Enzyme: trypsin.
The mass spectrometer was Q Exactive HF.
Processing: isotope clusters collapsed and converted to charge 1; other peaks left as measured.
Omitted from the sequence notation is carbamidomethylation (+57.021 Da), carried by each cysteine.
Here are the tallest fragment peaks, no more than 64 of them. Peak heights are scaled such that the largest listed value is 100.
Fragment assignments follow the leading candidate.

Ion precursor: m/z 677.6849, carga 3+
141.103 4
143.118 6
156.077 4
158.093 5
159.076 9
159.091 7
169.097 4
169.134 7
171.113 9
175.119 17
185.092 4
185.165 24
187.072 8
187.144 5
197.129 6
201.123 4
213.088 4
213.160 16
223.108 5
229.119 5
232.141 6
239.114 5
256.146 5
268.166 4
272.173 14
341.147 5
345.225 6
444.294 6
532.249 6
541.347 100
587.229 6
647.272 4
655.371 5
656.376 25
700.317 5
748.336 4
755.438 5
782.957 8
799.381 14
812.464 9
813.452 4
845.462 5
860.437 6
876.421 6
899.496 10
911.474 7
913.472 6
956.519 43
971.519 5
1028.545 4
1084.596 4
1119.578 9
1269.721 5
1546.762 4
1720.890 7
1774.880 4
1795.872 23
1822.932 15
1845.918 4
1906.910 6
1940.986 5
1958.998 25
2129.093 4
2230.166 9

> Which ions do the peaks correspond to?
143.118 int(VA-CO) | 158.093 y1-NH3 | 169.134 int(PV-CO) | 171.113 int(VA) | 175.119 y1 | 185.092 int(DP-CO) | 185.165 a2 | 197.129 int(PV) | 201.123 int(LD-CO) | 213.088 int(DP) | 213.160 b2 | 229.119 int(LD) | 268.166 int(PVA) | 345.225 y3 | 444.294 y4 | 541.347 y5 | 656.376 y6 | 755.438 y7 | 799.381 b7 | 812.464 y8 | 899.496 y9 | 956.519 y10 | 1119.578 y11

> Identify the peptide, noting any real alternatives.
VLLDDENLYGSGVDPVAVR (confidence 99%)

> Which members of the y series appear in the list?
y1, y3, y4, y5, y6, y7, y8, y9, y10 and y11.

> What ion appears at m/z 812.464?
The ion observed at m/z 812.464 is y8. It represents the last 8 residues (GVDPVAVR), charge 1+.

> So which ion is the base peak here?
m/z 541.347 represents y5, namely the last 5 residues (PVAVR), charge 1+.

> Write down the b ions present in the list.
b2 and b7.